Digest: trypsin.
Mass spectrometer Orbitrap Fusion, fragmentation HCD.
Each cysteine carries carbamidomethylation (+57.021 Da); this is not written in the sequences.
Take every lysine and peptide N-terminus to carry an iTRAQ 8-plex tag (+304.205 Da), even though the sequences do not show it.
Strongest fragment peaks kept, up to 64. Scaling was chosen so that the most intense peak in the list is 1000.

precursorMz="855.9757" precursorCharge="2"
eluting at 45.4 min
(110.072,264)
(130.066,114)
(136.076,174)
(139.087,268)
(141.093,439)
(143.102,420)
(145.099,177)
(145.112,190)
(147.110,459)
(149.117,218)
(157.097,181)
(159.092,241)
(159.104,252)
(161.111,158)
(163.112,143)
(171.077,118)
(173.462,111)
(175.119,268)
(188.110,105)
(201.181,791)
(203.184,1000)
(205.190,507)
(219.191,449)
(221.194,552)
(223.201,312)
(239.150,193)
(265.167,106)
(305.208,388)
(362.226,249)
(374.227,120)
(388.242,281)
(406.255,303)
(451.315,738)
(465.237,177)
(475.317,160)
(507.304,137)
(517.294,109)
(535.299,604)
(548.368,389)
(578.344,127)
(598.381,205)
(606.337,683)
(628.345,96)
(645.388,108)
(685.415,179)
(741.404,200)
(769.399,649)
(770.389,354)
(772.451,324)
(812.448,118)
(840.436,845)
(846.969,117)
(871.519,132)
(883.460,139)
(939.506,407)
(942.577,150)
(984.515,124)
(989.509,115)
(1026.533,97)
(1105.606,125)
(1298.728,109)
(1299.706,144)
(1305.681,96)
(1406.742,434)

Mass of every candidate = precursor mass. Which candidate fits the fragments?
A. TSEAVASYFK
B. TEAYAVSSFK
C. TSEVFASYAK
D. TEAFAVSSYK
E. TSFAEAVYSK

Final answer: B, TEAYAVSSFK. Matches (b and y ions) = 4 for A, 14 for B, 7 for C, 6 for D and 5 for E.

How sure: 0.99
Ions assigned: 136.08 -> Imm-Y; 406.26 -> b1; 451.32 -> y1; 507.30 -> a2; 517.29 -> b2-H2O; 535.30 -> b2; 578.34 -> a3; 598.38 -> y2; 606.34 -> b3; 685.42 -> y3; 741.40 -> a4; 769.40 -> b4; 772.45 -> y4; 840.44 -> b5; 846.97 -> p-H2O 2+; 871.52 -> y5; 939.51 -> b6; 1026.53 -> b7; 1105.61 -> y7; 1305.68 -> y9